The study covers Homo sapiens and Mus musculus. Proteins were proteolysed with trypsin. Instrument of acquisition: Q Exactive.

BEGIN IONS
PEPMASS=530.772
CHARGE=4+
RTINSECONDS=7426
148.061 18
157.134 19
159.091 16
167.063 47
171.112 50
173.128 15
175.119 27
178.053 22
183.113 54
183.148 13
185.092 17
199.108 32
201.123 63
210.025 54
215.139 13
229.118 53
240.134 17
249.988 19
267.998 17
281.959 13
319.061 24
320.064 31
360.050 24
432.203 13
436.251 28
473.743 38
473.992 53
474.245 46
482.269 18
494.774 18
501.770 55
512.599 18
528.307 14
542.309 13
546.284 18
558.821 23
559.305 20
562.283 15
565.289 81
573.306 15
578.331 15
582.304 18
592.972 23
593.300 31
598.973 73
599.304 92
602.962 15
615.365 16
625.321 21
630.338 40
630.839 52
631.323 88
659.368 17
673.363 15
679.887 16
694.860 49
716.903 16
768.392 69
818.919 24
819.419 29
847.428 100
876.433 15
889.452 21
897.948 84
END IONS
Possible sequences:
* LDPTGTFEKEMIGRIPCGR (99%)
Mods: none | Formula: C91H150N26O28S2 | Theoretical neutral mass: 2119.0554 Da | Explained intensity: 61% | Cleavages seen: 11 of 18 | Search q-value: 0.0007 | Protein: 2,4-dienoyl-CoA reductase [(3E)-enoyl-CoA-producing], mitochondrial (DECR1, Q16698) | Position in protein: 252-270 | Taxon: Homo sapiens | Residues whose order the peaks leave open: L1-D2, K9-E10, I12-I15, P16-G18
Matched peaks:
mz,ion
175.12,y1
432.20,y4
436.25,y8²⁺
501.77,y9²⁺
630.34,y11²⁺
694.86,y12²⁺
768.39,y13²⁺
512.60,y13³⁺
818.92,y14²⁺
546.28,y14³⁺
847.43,y15²⁺
565.29,y15³⁺
897.95,y16²⁺
598.97,y16³⁺
631.32,y17³⁺
473.74,y17⁴⁺
229.12,b2
201.12,a2
171.11,int. IG
199.11,int. PT
473.99,y17⁴⁺+i
474.25,y17⁴⁺+2i
599.30,y16³⁺+i
630.84,y11²⁺+i
819.42,y14²⁺+i